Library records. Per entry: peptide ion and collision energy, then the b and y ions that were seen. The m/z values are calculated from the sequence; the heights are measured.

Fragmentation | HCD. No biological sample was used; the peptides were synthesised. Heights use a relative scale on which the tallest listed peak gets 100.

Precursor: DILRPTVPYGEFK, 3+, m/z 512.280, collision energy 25
mz:147.113 ab:2.0 (y1), mz:229.118 ab:10.0 (b2), mz:294.181 ab:10.0 (y2), mz:348.706 ab:3.0 (b6^2+), mz:370.684 ab:100.0 (y6^2+)
mz:398.240 ab:4.0 (b7^2+), mz:446.766 ab:2.0 (b8^2+), mz:480.245 ab:10.0 (y4), mz:498.303 ab:3.0 (b4), mz:597.319 ab:5.0 (y10^2+)
mz:643.309 ab:16.0 (y5), mz:653.861 ab:82.0 (y11^2+), mz:696.404 ab:32.0 (b6), mz:740.361 ab:60.0 (y6), mz:795.472 ab:44.0 (b7)
mz:1037.530 ab:1.0 (y9)

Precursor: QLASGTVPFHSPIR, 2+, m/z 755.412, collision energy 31
mz:175.119 ab:5.0 (y1), mz:242.150 ab:16.0 (b2), mz:313.187 ab:12.0 (b3), mz:385.256 ab:10.0 (y3), mz:427.238 ab:7.0 (y7^2+)
mz:472.288 ab:12.0 (y4), mz:476.772 ab:1.0 (y8^2+), mz:555.806 ab:1.0 (y10^2+), mz:558.288 ab:3.0 (b6), mz:599.322 ab:5.0 (y11^2+)
mz:634.841 ab:7.0 (y12^2+), mz:691.383 ab:5.0 (y13^2+), mz:756.415 ab:5.0 (y6), mz:853.468 ab:100.0 (y7), mz:952.536 ab:12.0 (y8)
mz:1053.584 ab:9.0 (y9), mz:1110.605 ab:20.0 (y10), mz:1197.637 ab:28.0 (y11), mz:1268.675 ab:33.0 (y12)

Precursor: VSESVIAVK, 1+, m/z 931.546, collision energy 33
mz:147.113 ab:32.4 (y1), mz:187.108 ab:20.3 (b2), mz:246.181 ab:32.4 (y2), mz:316.150 ab:25.7 (b3), mz:317.218 ab:86.5 (y3)
mz:403.182 ab:91.9 (b4), mz:430.302 ab:100.0 (y4), mz:502.251 ab:71.6 (b5), mz:529.371 ab:16.2 (y5), mz:615.335 ab:29.7 (b6)
mz:616.403 ab:21.6 (y6), mz:686.372 ab:47.3 (b7), mz:745.445 ab:6.8 (y7), mz:785.440 ab:9.5 (b8), mz:832.477 ab:9.5 (y8)

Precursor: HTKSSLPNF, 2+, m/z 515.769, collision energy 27
mz:166.086 ab:16.0 (y1), mz:239.114 ab:13.0 (b2), mz:280.129 ab:10.0 (y2), mz:327.682 ab:3.0 (b6^2+), mz:367.209 ab:15.0 (b3)
mz:376.208 ab:12.0 (b7^2+), mz:377.182 ab:100.0 (y3), mz:433.230 ab:34.0 (b8^2+), mz:454.241 ab:2.0 (b4), mz:490.266 ab:3.0 (y4)
mz:541.273 ab:5.0 (b5), mz:654.357 ab:66.0 (b6), mz:751.410 ab:4.0 (b7), mz:792.425 ab:9.0 (y7), mz:865.453 ab:7.0 (b8)
mz:893.473 ab:12.0 (y8)

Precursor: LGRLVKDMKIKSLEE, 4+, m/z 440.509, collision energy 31
mz:148.060 ab:100.0 (y1), mz:171.113 ab:3.0 (b2), mz:270.187 ab:4.0 (b5^2+), mz:327.214 ab:10.0 (b3), mz:334.234 ab:7.0 (b6^2+)
mz:391.748 ab:70.0 (b7^2+), mz:440.579 ab:4.0 (y11^3+), mz:457.268 ab:17.0 (b8^2+), mz:489.270 ab:5.0 (y8^2+), mz:494.978 ab:35.0 (b13^3+)
mz:521.315 ab:22.0 (b9^2+), mz:537.992 ab:30.0 (b14^3+), mz:539.366 ab:28.0 (b5), mz:549.315 ab:16.0 (y14^3+), mz:577.858 ab:13.0 (b10^2+)
mz:605.314 ab:9.0 (y5), mz:641.905 ab:10.0 (b11^2+), mz:667.461 ab:9.0 (b6), mz:685.421 ab:8.0 (b12^2+), mz:718.398 ab:12.0 (y6)
mz:782.488 ab:12.0 (b7), mz:913.529 ab:3.0 (b8)

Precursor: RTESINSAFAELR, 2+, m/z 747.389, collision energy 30
mz:175.119 ab:43.0 (y1), mz:288.203 ab:100.0 (y2), mz:387.199 ab:13.0 (b3), mz:503.751 ab:8.0 (b9^2+), mz:539.270 ab:4.0 (b10^2+)
mz:587.315 ab:4.0 (b5), mz:701.358 ab:7.0 (b6), mz:788.390 ab:4.0 (b7), mz:793.420 ab:4.0 (y7), mz:859.427 ab:16.0 (b8)
mz:907.463 ab:9.0 (y8), mz:1006.495 ab:12.0 (b9), mz:1020.547 ab:4.0 (y9), mz:1077.532 ab:11.0 (b10), mz:1107.579 ab:18.0 (y10)
mz:1206.575 ab:77.0 (b11), mz:1236.622 ab:5.0 (y11), mz:1319.659 ab:19.0 (b12), mz:1337.670 ab:20.0 (y12)

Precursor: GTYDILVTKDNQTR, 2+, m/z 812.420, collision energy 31
mz:159.076 ab:10.0 (b2), mz:175.119 ab:17.0 (y1), mz:322.140 ab:4.0 (b3), mz:437.167 ab:51.0 (b4), mz:481.257 ab:4.0 (y8^2+)
mz:518.268 ab:27.0 (y4), mz:537.799 ab:18.0 (y9^2+), mz:550.251 ab:24.0 (b5), mz:594.341 ab:12.0 (y10^2+), mz:633.295 ab:23.0 (y5)
mz:651.854 ab:10.0 (y11^2+), mz:663.335 ab:9.0 (b6), mz:733.386 ab:12.0 (y12^2+), mz:761.390 ab:23.0 (y6), mz:762.403 ab:10.0 (b7)
mz:862.438 ab:100.0 (y7), mz:863.451 ab:27.0 (b8), mz:961.506 ab:90.0 (y8), mz:1074.590 ab:76.0 (y9), mz:1187.674 ab:11.0 (y10)
mz:1302.701 ab:11.0 (y11), mz:1465.765 ab:3.0 (y12)

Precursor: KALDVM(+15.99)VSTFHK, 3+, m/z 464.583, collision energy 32
mz:147.113 ab:12.0 (y1), mz:200.139 ab:3.0 (b2), mz:284.172 ab:39.0 (y2), mz:310.164 ab:6.0 (y5^2+), mz:313.223 ab:7.0 (b3)
mz:337.681 ab:9.0 (b6^2+), mz:359.698 ab:2.0 (y6^2+), mz:428.250 ab:28.0 (b4), mz:431.240 ab:17.0 (y3), mz:433.215 ab:4.0 (y7^2+)
mz:482.750 ab:2.0 (y8^2+), mz:527.319 ab:100.0 (b5), mz:532.288 ab:24.0 (y4), mz:540.263 ab:3.0 (y9^2+), mz:596.805 ab:1.0 (y10^2+)
mz:619.320 ab:71.0 (y5), mz:632.324 ab:1.0 (y11^2+), mz:674.354 ab:23.0 (b6), mz:718.388 ab:42.0 (y6), mz:773.423 ab:4.0 (b7)
mz:865.424 ab:5.0 (y7), mz:964.492 ab:2.0 (y8), mz:1079.519 ab:2.0 (y9)

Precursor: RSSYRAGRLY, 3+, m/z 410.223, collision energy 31
mz:182.081 ab:77.2 (y1), mz:244.140 ab:12.3 (b2), mz:290.166 ab:7.0 (y5^2+), mz:295.165 ab:12.3 (y2), mz:325.672 ab:43.8 (b5^2+)
mz:331.172 ab:77.2 (b3), mz:361.191 ab:7.0 (b6^2+), mz:368.217 ab:7.0 (y6^2+), mz:389.701 ab:14.0 (b7^2+), mz:449.748 ab:10.5 (y7^2+)
mz:467.752 ab:12.3 (b8^2+), mz:493.264 ab:38.6 (y8^2+), mz:494.236 ab:42.1 (b4), mz:508.288 ab:52.6 (y4), mz:536.780 ab:98.2 (y9^2+)
mz:579.325 ab:100.0 (y5)

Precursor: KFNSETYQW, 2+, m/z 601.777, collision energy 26
mz:205.097 ab:87.5 (y1), mz:333.156 ab:12.5 (y2), mz:606.288 ab:12.5 (b5), mz:707.336 ab:37.5 (b6), mz:870.399 ab:56.2 (b7)
mz:998.458 ab:100.0 (b8)

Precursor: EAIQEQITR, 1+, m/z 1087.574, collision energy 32
mz:175.119 ab:100.0 (y1), mz:201.087 ab:18.0 (b2), mz:314.171 ab:22.0 (b3), mz:442.230 ab:35.0 (b4), mz:517.309 ab:96.0 (y4)
mz:571.272 ab:52.0 (b5), mz:646.352 ab:23.0 (y5), mz:699.331 ab:41.0 (b6), mz:812.415 ab:20.0 (b7), mz:958.532 ab:58.0 (y8)